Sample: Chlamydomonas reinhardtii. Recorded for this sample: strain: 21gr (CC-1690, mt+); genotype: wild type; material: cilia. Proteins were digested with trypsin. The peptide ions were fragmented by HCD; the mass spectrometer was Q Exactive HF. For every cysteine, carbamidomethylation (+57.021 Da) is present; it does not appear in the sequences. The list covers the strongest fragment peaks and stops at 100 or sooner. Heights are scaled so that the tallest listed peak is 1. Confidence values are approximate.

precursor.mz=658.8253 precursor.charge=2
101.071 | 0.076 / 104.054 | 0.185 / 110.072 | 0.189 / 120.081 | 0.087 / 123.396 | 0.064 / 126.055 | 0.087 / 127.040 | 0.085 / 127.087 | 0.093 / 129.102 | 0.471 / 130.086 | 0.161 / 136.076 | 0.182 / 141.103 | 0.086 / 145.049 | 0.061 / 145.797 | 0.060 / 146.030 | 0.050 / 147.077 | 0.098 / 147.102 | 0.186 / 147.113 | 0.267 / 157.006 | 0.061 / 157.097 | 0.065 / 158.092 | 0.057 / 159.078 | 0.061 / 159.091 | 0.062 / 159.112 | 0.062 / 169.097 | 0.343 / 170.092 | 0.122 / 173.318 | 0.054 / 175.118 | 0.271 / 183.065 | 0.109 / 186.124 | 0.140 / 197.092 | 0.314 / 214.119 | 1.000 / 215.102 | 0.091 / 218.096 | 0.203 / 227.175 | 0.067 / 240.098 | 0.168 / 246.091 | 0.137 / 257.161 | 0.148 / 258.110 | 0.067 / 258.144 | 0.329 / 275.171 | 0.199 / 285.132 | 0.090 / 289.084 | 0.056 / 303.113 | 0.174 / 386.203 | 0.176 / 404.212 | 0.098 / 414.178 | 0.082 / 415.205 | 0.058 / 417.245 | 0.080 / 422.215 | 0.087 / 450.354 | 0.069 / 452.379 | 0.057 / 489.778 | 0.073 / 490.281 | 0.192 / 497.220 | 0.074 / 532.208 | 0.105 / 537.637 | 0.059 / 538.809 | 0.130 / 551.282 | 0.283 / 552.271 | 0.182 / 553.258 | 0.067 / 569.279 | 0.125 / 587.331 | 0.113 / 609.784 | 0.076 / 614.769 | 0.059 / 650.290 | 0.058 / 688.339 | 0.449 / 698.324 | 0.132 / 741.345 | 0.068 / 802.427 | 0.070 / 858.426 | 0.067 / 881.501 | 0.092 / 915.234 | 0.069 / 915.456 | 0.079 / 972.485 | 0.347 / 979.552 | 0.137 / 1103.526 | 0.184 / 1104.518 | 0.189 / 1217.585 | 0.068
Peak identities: y1+ +K = 147.11; y2+ +Q = 275.17; y3+ +E = 404.21; y4+ +F = 551.28; y5+ +H = 688.34; y7+ +NI = 915.46; y8+ +G = 972.49; y9+ +M = 1103.53; y9++ = 552.27; y10+ +N = 1217.59; b2+ +VN = 214.12; y1-H2O+ = 129.10; y1-NH3+ = 130.09; y2-H2O+ = 257.16; y2-NH3+ = 258.14; y3-H2O+ = 386.20; b2-NH3+ = 197.09; a2+ = 186.12; int(NM-CO) = 218.10; int(EQ-H2O) = 240.10; int(NM) = 246.09; int(EQ) = 258.11; int(HF) = 285.13; int(NMG) = 303.11; int(HFE) = 414.18; int(GNIH) = 422.22; immonium Q = 101.07; immonium M = 104.05; immonium H = 110.07; immonium F = 120.08
Leading candidate: VNMGNIHFEQK
Posterior probability: 99%
Mods: none | Formula: C57H89N17O17S | Calculated mass: 1315.6343 Da | Bond coverage: 9 of 10 | Precursor neutral mass: 1315.636 Da